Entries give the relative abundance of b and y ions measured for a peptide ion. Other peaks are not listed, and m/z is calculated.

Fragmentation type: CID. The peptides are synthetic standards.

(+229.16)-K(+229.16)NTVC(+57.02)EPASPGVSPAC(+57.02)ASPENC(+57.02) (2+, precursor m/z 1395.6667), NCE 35
519.19 / 23 "y4"; 587.43 / 7 "b1"; 606.22 / 9 "y5"; 677.26 / 1 "y6"; 701.47 / 5 "b2"; 800.43 / 5 "b11^2";
802.52 / 7 "b3"; 837.29 / 6 "y7"; 849.97 / 5 "b12^2"; 893.48 / 6 "b13^2"; 901.59 / 20 "b4"; 908.32 / 2 "y8";
977.53 / 6 "b15^2"; 1005.38 / 40 "y9"; 1057.54 / 9 "b16^2"; 1061.62 / 14 "b5"; 1092.41 / 29 "y10"; 1093.06 / 21 "b17^2";
1136.58 / 38 "b18^2"; 1190.66 / 94 "b6"; 1191.48 / 28 "y11"; 1248.50 / 4 "y12"; 1249.62 / 20 "b20^2"; 1287.71 / 4 "b7";
1306.65 / 14 "b21^2"; 1345.55 / 100 "y13"; 1358.75 / 52 "b8"; 1432.58 / 15 "y14"; 1445.78 / 86 "b9"; 1542.84 / 2 "b10";
1599.86 / 8 "b11"; 1600.67 / 30 "y16"; 1698.92 / 65 "b12"; 1729.72 / 2 "y17"; 1785.96 / 43 "b13"; 1889.75 / 2 "y18";
1954.05 / 9 "b15"

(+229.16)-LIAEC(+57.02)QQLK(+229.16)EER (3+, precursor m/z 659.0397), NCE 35
304.16 / 43 "y2"; 343.25 / 32 "b1"; 433.20 / 5 "y3"; 452.28 / 5 "y5^2"; 456.34 / 30 "b2"; 516.31 / 5 "y6^2";
527.38 / 39 "b3"; 580.34 / 7 "y7^2"; 724.87 / 11 "y9^2"; 760.39 / 39 "y10^2"; 771.96 / 43 "b9^2"; 790.46 / 5 "y4";
816.93 / 93 "y11^2"; 836.48 / 100 "b10^2"; 901.00 / 68 "b11^2"; 903.55 / 5 "y5"; 944.51 / 7 "b6"; 1031.60 / 2 "y6";
1072.57 / 9 "b7"

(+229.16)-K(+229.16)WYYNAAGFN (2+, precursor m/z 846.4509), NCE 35
587.43 / 7 "b1"; 593.27 / 2 "y6"; 607.34 / 29 "b5^2"; 642.86 / 35 "b6^2"; 678.38 / 45 "b7^2"; 706.89 / 100 "b8^2";
756.33 / 1 "y7"; 773.51 / 4 "b2"; 780.42 / 52 "b9^2"; 936.57 / 6 "b3"; 1099.63 / 6 "b4"; 1105.47 / 1 "y9";
1213.68 / 6 "b5"; 1284.71 / 5 "b6"; 1355.75 / 4 "b7"; 1412.77 / 2 "b8"

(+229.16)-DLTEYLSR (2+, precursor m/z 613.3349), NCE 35
175.12 / 4 "y1"; 262.15 / 3 "y2"; 345.20 / 41 "b1"; 375.24 / 4 "y3"; 458.28 / 14 "b2"; 538.30 / 87 "y4";
559.33 / 18 "b3"; 667.34 / 7 "y5"; 688.37 / 100 "b4"; 768.39 / 22 "y6"; 851.43 / 57 "b5"; 881.47 / 43 "y7";
964.52 / 45 "b6"; 1051.55 / 28 "b7"

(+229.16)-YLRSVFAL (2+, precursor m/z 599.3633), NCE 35
203.14 / 5 "y2"; 350.21 / 2 "y3"; 375.23 / 14 "b4^2"; 393.23 / 17 "b1"; 424.76 / 13 "b5^2"; 498.30 / 66 "b6^2";
506.32 / 9 "b2"; 533.82 / 100 "b7^2"; 662.42 / 5 "b3"; 692.41 / 8 "y6"; 749.45 / 2 "b4"; 805.49 / 22 "y7";
848.52 / 9 "b5"; 995.59 / 15 "b6"; 1066.62 / 7 "b7"

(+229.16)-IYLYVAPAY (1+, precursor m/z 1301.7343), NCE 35
506.32 / 24 "b2"; 619.40 / 50 "b3"; 782.46 / 100 "b4"; 881.53 / 52 "b5"; 952.57 / 46 "b6"; 1049.62 / 4 "b7";
1120.66 / 29 "b8"

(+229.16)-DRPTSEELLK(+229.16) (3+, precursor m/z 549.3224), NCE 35
251.15 / 6 "b2^2"; 299.68 / 1 "b3^2"; 301.73 / 2 "y3^2"; 345.20 / 16 "b1"; 350.20 / 4 "b4^2"; 376.28 / 72 "y1";
393.72 / 8 "b5^2"; 458.24 / 56 "b6^2"; 474.28 / 2 "y6^2"; 489.36 / 74 "y2"; 501.30 / 12 "b2"; 522.76 / 100 "b7^2";
524.81 / 8 "y7^2"; 573.33 / 2 "y8^2"; 579.30 / 45 "b8^2"; 598.35 / 2 "b3"; 602.44 / 49 "y3"; 635.85 / 34 "b9^2";
651.38 / 36 "y9^2"; 731.49 / 33 "y4"; 786.43 / 1 "b5"; 860.53 / 7 "y5"; 915.47 / 5 "b6"; 947.56 / 4 "y6";
1044.52 / 6 "b7"; 1145.66 / 6 "y8"; 1157.60 / 6 "b8"; 1270.68 / 4 "b9"

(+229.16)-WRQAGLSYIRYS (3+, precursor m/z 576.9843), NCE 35
213.11 / 2 "y3^2"; 269.11 / 7 "y2"; 286.68 / 30 "b2^2"; 351.18 / 14 "y5^2"; 386.23 / 7 "b4^2"; 414.74 / 16 "b5^2";
416.25 / 11 "b1"; 425.21 / 9 "y3"; 471.28 / 14 "b6^2"; 479.75 / 2 "y8^2"; 515.27 / 41 "y9^2"; 538.30 / 32 "y4";
596.33 / 89 "b8^2"; 652.87 / 57 "b9^2"; 657.35 / 7 "y11^2"; 700.41 / 7 "b3"; 701.36 / 32 "y5"; 730.92 / 5 "b10^2";
771.45 / 5 "b4"; 788.39 / 100 "y6"; 812.45 / 16 "b11^2"; 828.47 / 2 "b5"; 901.48 / 11 "y7"; 941.55 / 5 "b6";
958.50 / 18 "y8"; 1028.58 / 2 "b7"; 1029.54 / 9 "y9"; 1157.59 / 7 "y10"; 1191.65 / 2 "b8"

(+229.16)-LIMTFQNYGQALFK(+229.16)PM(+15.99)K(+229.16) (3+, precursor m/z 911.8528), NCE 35
343.25 / 12 "b1"; 376.28 / 6 "y1"; 456.34 / 12 "b2"; 587.38 / 19 "b3"; 620.36 / 31 "y3"; 688.43 / 12 "b4";
835.49 / 12 "b5"; 963.55 / 12 "b6"; 977.62 / 12 "y4"; 1023.57 / 6 "y13^2"; 1057.60 / 100 "b14^2"; 1074.09 / 12 "y14^2";
1077.60 / 12 "b7"; 1124.69 / 12 "y5"; 1139.61 / 19 "y15^2"; 1196.15 / 19 "y16^2"; 1240.66 / 6 "b8"

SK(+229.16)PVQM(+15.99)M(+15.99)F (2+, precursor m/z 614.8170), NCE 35
313.12 / 5 "y2"; 445.30 / 100 "b2"; 458.76 / 3 "b6^2"; 460.16 / 11 "y3"; 532.28 / 34 "b7^2"; 571.30 / 6 "y7^2";
588.22 / 9 "y4"; 641.42 / 13 "b4"; 769.48 / 14 "b5"; 784.34 / 89 "y6"; 916.51 / 8 "b6"

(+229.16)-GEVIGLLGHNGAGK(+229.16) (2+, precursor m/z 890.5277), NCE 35
287.19 / 4 "b1"; 376.28 / 9 "y1"; 416.23 / 54 "b2"; 433.30 / 22 "y2"; 504.33 / 8 "y3"; 515.30 / 63 "b3";
553.33 / 1 "b9^2"; 561.36 / 35 "y4"; 576.84 / 5 "y10^2"; 610.35 / 3 "b10^2"; 628.39 / 54 "b4"; 633.38 / 4 "y11^2";
638.86 / 3 "b11^2"; 674.38 / 6 "b12^2"; 675.40 / 50 "y5"; 682.91 / 3 "y12^2"; 685.41 / 62 "b5"; 702.89 / 2 "b13^2";
747.44 / 2 "y13^2"; 798.49 / 96 "b6"; 812.46 / 61 "y6"; 869.48 / 100 "y7"; 911.58 / 58 "b7"; 968.60 / 39 "b8";
982.56 / 59 "y8"; 1095.65 / 15 "y9"; 1105.66 / 23 "b9"; 1152.67 / 87 "y10"; 1219.70 / 19 "b10"; 1265.75 / 33 "y11";
1276.72 / 5 "b11"; 1347.76 / 13 "b12"; 1364.82 / 13 "y12"; 1404.78 / 6 "b13"; 1493.86 / 2 "y13"

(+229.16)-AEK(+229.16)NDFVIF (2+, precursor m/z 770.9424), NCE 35
430.25 / 2 "b2"; 451.28 / 2 "b4^2"; 508.79 / 75 "b5^2"; 582.33 / 31 "b6^2"; 631.86 / 90 "b7^2"; 688.40 / 100 "b8^2";
787.51 / 1 "b3"; 1016.58 / 2 "b5"; 1111.63 / 2 "y7"; 1163.65 / 2 "b6"; 1262.71 / 3 "b7"

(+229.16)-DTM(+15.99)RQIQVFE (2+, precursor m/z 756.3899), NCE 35
295.13 / 11 "y2"; 345.20 / 29 "b1"; 394.20 / 2 "y3"; 439.22 / 4 "b5^2"; 446.24 / 3 "b2"; 495.77 / 7 "b6^2";
522.26 / 4 "y4"; 559.79 / 52 "b7^2"; 593.28 / 2 "b3"; 609.33 / 76 "b8^2"; 682.86 / 100 "b9^2"; 749.38 / 2 "b4";
877.44 / 2 "b5"; 919.50 / 3 "y7"; 990.52 / 8 "b6"; 1066.54 / 1 "y8"; 1118.58 / 5 "b7"; 1167.58 / 19 "y9";
1217.65 / 6 "b8"

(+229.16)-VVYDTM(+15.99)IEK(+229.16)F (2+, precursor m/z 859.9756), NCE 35
329.24 / 26 "b1"; 428.31 / 31 "b2"; 507.28 / 6 "y6^2"; 523.34 / 42 "y2"; 564.79 / 6 "y7^2"; 591.37 / 20 "b3";
646.33 / 3 "y8^2"; 652.39 / 14 "y3"; 695.86 / 15 "y9^2"; 706.40 / 97 "b4"; 765.47 / 15 "y4"; 777.44 / 100 "b9^2";
807.45 / 14 "b5"; 912.51 / 7 "y5"; 954.48 / 7 "b6"; 1013.55 / 56 "y6"; 1067.56 / 6 "b7"; 1128.58 / 16 "y7";
1196.61 / 20 "b8"; 1291.64 / 28 "y8"; 1390.71 / 24 "y9"